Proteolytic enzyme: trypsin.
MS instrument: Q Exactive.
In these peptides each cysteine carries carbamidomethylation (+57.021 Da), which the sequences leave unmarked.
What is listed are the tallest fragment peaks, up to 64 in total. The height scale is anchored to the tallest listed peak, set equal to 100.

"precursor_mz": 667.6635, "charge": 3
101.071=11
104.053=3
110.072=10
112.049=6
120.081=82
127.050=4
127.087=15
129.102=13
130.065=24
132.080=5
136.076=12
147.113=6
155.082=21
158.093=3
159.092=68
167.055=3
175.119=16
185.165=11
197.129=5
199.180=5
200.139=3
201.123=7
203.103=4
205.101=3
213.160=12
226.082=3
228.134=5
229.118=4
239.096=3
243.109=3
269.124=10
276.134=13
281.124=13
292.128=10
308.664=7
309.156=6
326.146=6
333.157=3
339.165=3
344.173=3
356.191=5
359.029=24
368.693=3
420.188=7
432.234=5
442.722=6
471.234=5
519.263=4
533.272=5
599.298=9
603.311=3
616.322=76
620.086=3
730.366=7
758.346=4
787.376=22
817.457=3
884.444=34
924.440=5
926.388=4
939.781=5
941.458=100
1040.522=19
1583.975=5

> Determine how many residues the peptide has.
Residue count: 18.

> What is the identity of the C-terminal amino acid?
Residue: arginine (R).

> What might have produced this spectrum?
* SGFQLNQWVGPGNPSAWR (99%)

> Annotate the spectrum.
immonium Q 101.071 | immonium F 120.081 | b2-H2O 127.050 | internal GP-CO 127.087 | internal GP 155.082 | y1-NH3 158.093 | immonium W 159.092 | y1 175.119 | internal LN-CO 200.139 | internal LN 228.134 | internal NQ 243.109 | internal PGN 269.124 | internal FQ 276.134 | b3 292.128 | y5 2+ 308.664 | internal GPGN 326.146 | internal GFQ 333.157 | y2-NH3 344.173 | internal QLN 356.191 | b4 420.188 | y3 432.234 | y8 2+ 442.722 | y9 2+ 471.234 | y4 519.263 | b5 533.272 | y5-NH3 599.298 | y5 616.322 | y6 730.366 | b7-NH3 758.346 | y7 787.376 | y8 884.444 | y9-NH3 924.440 | y9 941.458 | y10 1040.522